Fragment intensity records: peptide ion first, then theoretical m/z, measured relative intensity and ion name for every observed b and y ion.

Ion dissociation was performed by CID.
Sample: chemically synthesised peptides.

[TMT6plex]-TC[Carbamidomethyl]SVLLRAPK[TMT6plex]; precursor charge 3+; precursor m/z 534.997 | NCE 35
237.168	90	y2++
272.686	30	y3++
331.218	90	b1
350.737	50	y4++
376.276	450	y1
407.279	50	y5++
463.821	70	y6++
473.328	999	y2
491.249	80	b2
513.355	200	y7++
530.313	40	b7++
544.366	330	y3
556.871	130	y8++
565.831	150	b8++
578.281	120	b3
614.358	60	b9++
636.887	350	y9++
677.349	480	b4
700.467	70	y4
790.433	470	b5
813.551	10	y5
903.517	140	b6
926.635	20	y6
1059.618	10	b7
1130.655	10	b8

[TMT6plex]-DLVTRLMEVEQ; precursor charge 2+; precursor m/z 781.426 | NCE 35
345.197	210	b1
407.753	50	b5++
458.281	100	b2
464.295	20	b6++
529.815	80	b7++
557.350	140	b3
594.336	679	b8++
635.271	20	y5
643.871	400	b9++
658.397	40	b4
708.392	999	b10++
748.355	20	y6
814.498	50	b5
904.456	40	y7
927.582	20	b6
1005.503	130	y8
1058.623	60	b7
1104.572	100	y9
1187.666	120	b8
1217.656	210	y10
1286.734	110	b9
1415.777	110	b10

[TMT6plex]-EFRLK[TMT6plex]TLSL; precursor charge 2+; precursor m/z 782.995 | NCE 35
359.213	50	b1
506.281	20	b2
530.358	10	y7++
566.866	100	b5++
603.892	999	y8++
617.390	120	b6++
662.382	70	b3
673.932	360	b7++
717.448	320	b8++
775.466	30	b4
790.524	60	y5
903.608	110	y6
1059.709	20	y7
1132.724	20	b5
1206.777	90	y8
1233.772	10	b6
1346.856	10	b7

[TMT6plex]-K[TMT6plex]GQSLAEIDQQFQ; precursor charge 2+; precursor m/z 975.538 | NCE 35
294.145	10	y2
422.203	10	y3
522.334	70	b6++
550.262	20	y4
586.856	250	b7++
587.428	150	b1
643.398	150	b8++
644.450	20	b2
665.289	20	y5
700.911	999	b9++
764.940	340	b10++
772.508	70	b3
778.373	10	y6
828.970	679	b11++
859.540	70	b4
902.504	420	b12++
1043.661	130	b6
1172.704	220	b7
1285.788	170	b8
1363.649	10	y12
1400.815	280	b9
1528.874	70	b10
1656.932	30	b11